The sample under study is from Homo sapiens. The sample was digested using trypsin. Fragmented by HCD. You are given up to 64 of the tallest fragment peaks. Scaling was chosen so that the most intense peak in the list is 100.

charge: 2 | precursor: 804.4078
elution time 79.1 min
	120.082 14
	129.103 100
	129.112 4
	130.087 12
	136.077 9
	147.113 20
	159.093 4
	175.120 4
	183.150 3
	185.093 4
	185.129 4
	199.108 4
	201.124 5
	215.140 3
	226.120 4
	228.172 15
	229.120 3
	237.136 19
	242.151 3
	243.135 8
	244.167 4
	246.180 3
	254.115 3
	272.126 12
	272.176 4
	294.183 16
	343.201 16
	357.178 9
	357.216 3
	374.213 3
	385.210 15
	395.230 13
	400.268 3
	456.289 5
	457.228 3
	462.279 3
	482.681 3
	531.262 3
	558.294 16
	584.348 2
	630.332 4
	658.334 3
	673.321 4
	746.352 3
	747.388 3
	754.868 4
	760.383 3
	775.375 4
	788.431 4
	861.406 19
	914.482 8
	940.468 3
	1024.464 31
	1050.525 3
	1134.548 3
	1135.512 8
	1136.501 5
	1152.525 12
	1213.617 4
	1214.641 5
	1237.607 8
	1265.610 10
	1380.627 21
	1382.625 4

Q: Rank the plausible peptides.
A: VKDLQYSTDYTFK [almost certain]

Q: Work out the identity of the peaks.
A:
147.11  y1 +K
294.18  y2 +F
395.23  y3 +T
558.29  y4 +Y
673.32  y5 +D
861.41  y7 +ST
1024.46  y8 +Y
1152.53  y9 +Q
1265.61  y10 +L
1380.63  y11 +D
754.87  y12++ +K
228.17  b2 +VK
343.20  b3 +D
456.29  b4 +L
584.35  b5 +Q
1050.53  b9
129.10  y1-H2O
130.09  y1-NH3
746.35  y12-NH3++
201.12  int. DL-CO
229.12  int. DL
242.15  int. LQ
357.18  int. DLQ
357.22  int. KDL
120.08  F immonium
136.08  Y immonium

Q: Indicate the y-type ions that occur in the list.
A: y1, y2, y3, y4, y5, y7, y8, y9, y10, y11 and y12.

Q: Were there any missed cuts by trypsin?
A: No cut occurred after K2, so the count is 1.

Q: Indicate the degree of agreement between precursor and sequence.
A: Error +8.2 ppm vs. calculated m/z 804.4012.